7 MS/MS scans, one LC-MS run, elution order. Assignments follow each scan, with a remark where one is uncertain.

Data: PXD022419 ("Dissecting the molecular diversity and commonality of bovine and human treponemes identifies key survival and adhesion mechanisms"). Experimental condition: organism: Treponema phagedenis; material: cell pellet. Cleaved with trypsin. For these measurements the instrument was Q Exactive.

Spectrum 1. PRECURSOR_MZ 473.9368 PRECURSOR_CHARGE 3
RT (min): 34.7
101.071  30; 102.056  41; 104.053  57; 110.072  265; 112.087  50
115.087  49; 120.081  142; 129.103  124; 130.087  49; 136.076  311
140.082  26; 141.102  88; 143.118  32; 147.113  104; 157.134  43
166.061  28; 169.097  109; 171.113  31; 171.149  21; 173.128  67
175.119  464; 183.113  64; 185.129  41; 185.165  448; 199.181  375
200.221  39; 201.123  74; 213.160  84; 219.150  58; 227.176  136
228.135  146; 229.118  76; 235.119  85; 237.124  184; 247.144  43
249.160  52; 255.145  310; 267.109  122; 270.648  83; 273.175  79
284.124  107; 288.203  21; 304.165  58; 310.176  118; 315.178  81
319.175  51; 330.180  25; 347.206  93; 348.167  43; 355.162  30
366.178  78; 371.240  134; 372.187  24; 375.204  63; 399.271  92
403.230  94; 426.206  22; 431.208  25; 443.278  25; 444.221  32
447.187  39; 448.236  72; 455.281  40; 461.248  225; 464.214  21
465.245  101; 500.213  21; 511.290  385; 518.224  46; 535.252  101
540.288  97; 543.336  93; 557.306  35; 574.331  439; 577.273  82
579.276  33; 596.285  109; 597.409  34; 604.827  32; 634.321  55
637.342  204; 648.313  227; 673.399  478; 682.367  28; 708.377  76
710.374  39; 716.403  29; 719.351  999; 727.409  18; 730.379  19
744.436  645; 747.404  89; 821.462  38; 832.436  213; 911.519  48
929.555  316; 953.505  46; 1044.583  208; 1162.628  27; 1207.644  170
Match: VIYDK(cam)AVLNTAR
Estimated confidence: 75%
Interpreted peaks:
ion	m/z
y1	175.119
y3	347.206
y4	461.248
y5	574.331
y6	673.399
y7	744.436
y8	929.555
y9	1044.583
y10	1207.644
b2	213.160
b6	747.404
y3-NH3	330.180
y4-NH3	444.221
y5-NH3	557.306
y7-NH3	727.409
b6-NH3	730.379
a2	185.165
internal DK(cam)A	372.187
internal YDK(cam)	464.214
internal YDK(cam)A	535.252
R-NH3 immonium	112.087
Y immonium	136.076

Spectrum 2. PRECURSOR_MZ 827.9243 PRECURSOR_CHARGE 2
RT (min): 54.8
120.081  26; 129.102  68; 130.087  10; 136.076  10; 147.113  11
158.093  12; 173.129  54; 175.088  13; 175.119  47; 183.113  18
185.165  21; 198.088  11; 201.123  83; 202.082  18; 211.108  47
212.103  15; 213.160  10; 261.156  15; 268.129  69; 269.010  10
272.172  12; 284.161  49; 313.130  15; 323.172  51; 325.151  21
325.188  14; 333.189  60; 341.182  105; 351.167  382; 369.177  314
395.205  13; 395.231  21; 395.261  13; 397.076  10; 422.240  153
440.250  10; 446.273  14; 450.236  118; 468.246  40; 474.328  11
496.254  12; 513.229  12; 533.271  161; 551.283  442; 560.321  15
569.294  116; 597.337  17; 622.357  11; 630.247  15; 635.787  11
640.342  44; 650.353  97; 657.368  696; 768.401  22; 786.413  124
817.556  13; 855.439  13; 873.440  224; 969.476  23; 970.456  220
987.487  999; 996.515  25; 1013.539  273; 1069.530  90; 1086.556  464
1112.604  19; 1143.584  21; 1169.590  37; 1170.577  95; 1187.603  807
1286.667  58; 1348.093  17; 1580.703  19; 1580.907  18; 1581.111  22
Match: LN(-nh3)GTVTVNSEPNLGTR
Estimated confidence: 75%
Interpreted peaks:
ion	m/z
y1	175.119
y3	333.189
y4	446.273
y5	560.321
y6	657.368
y7	786.413
y8	873.440
y9	987.487
y10	1086.556
y11	1187.603
y12	1286.667
b2	211.108
b3	268.129
b4	369.177
b5	468.246
b6	569.294
y1-NH3	158.093
y6-NH3	640.342
y7-H2O	768.401
y8-H2O	855.439
y9-H2O	969.476
y9-NH3	970.456
y10-NH3	1069.530
y11-H2O	1169.590
y11-NH3	1170.577
b4-H2O	351.167
b5-H2O	450.236
b6-H2O	551.283
b7-H2O	650.353
a2	183.113
a4	341.182
a5	440.250
internal TV-CO	173.129
internal TV	201.123
internal NS	202.082
internal PN	212.103
internal PNL	325.188

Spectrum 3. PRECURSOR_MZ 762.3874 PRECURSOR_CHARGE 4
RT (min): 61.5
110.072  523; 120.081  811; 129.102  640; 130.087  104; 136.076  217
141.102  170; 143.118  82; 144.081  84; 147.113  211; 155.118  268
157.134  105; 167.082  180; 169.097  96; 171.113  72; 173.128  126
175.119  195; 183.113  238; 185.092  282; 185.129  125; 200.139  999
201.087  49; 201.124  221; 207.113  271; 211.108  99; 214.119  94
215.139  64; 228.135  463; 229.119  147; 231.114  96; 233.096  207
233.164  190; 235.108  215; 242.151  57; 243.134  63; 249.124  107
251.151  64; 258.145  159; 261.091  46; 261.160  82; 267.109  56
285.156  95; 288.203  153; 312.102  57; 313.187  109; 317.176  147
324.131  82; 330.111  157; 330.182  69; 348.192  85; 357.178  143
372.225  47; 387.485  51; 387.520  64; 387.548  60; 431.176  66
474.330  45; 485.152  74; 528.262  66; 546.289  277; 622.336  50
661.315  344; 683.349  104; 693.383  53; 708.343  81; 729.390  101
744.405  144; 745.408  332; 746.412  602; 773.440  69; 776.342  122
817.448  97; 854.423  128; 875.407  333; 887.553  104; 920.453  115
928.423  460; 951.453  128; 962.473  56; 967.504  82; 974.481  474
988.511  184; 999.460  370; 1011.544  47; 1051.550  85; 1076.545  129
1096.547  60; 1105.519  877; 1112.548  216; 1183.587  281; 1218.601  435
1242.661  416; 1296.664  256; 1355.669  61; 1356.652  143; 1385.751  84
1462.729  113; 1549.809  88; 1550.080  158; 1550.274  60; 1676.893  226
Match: NIGGVQVAHDLQAVSAEHLMVVDDEEIR isolated at M+2
Estimated confidence: 90%
Interpreted peaks:
ion	m/z
y1	175.119
y2	288.203
y4	546.289
y5	661.315
y6	776.342
y7	875.407
y8	974.481
y9	1105.519
y10	1218.601
y11	1355.669
b2	228.135
b3	285.156
b2-NH3	211.108
b21-H2O(2+)	1076.545
a2	200.139
internal GGV	214.119
internal AVS	258.145
internal LQA	313.187
internal AHD	324.131
internal DLQ	357.178
H immonium	110.072

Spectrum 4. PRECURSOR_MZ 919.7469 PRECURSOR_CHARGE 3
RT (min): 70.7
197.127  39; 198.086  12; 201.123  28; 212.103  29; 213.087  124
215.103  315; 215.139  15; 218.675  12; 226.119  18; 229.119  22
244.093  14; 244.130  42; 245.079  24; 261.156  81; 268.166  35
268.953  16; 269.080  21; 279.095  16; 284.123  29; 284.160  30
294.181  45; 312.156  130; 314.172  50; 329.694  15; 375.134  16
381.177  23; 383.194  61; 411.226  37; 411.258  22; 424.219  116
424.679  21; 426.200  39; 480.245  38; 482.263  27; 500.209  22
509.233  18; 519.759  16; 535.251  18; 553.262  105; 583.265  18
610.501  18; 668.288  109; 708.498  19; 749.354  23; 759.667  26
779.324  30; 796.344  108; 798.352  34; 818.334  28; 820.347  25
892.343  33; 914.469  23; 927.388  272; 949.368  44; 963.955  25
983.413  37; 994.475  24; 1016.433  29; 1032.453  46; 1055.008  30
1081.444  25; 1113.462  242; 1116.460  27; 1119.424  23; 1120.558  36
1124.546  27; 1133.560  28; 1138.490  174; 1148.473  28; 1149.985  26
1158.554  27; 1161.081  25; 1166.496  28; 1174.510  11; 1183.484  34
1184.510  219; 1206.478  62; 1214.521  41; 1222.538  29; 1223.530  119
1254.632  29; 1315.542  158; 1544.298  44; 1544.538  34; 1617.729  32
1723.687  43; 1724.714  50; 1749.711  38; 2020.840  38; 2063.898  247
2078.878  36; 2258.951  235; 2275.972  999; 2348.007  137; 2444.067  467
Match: unidentified

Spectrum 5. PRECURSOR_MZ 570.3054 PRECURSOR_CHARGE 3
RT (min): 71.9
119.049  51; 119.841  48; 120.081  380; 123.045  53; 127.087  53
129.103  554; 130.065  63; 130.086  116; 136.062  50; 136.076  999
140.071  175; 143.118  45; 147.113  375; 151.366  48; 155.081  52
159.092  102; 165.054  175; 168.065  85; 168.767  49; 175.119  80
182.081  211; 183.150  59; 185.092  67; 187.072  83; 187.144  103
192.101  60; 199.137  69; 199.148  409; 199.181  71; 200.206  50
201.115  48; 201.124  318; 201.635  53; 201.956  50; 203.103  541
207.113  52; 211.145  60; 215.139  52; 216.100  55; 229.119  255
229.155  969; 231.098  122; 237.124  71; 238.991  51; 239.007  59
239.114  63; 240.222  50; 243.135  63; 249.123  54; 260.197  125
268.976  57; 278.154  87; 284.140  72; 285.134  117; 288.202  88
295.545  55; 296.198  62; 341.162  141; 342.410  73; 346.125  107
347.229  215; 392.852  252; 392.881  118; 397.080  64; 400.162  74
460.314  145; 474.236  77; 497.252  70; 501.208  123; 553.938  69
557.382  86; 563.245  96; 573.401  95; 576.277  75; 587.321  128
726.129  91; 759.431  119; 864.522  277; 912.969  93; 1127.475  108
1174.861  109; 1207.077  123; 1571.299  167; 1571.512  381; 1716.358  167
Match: TEDFHTIAGYLLSIK isolated at M+1
Estimated confidence: 99%
Interpreted peaks:
ion	m/z
y1	147.113
y2	260.197
y3	347.229
y4	460.314
y5	573.401
y8	864.522
b2	231.098
b3	346.125
y1-H2O	129.103
y1-NH3	130.086
a2	203.103
internal DFH	400.162
internal DFHT	501.208
F immonium	120.081
Y immonium	136.076

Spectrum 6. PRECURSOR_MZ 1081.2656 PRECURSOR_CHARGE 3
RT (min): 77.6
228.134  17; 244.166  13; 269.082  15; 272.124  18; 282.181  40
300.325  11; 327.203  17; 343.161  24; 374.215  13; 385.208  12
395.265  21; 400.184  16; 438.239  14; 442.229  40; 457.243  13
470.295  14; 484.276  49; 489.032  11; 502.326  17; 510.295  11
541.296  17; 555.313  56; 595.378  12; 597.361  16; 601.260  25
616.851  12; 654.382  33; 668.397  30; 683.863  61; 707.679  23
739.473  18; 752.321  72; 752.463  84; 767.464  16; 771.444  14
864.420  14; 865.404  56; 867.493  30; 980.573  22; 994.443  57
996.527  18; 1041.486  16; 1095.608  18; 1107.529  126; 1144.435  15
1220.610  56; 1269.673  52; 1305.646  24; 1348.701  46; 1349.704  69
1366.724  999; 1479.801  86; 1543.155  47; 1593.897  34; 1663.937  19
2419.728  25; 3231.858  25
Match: VLIDGVAVGGDVGGASPIALIPSSDIDHIEIIK isolated at M+1
Estimated confidence: 90%
Interpreted peaks:
ion	m/z
y4	502.326
y6	752.463
y7	867.493
y8	980.573
y11	1269.673
y12	1366.724
y12(2+)	683.863
y13	1479.801
y15	1663.937
b6	597.361
b7	668.397
b8	767.464
b11	996.527
b12	1095.608
y12-H2O	1348.701
b16-H2O	1349.704
a8	739.473
internal GVA	228.134
internal DGV	272.124
internal PIA	282.181
internal GVAV	327.203
internal DGVA	343.161
internal IDGV	385.208
internal PIAL	395.265

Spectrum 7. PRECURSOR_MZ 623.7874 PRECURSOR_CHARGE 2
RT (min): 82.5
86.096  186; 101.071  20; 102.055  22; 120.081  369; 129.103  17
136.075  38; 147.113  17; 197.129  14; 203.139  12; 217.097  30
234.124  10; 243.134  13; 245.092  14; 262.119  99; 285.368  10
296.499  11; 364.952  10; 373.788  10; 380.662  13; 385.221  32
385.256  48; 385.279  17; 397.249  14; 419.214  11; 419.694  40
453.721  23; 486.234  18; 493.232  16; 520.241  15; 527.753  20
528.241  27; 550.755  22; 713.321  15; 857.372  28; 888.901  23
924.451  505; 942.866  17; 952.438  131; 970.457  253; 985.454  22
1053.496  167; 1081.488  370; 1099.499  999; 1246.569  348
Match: none found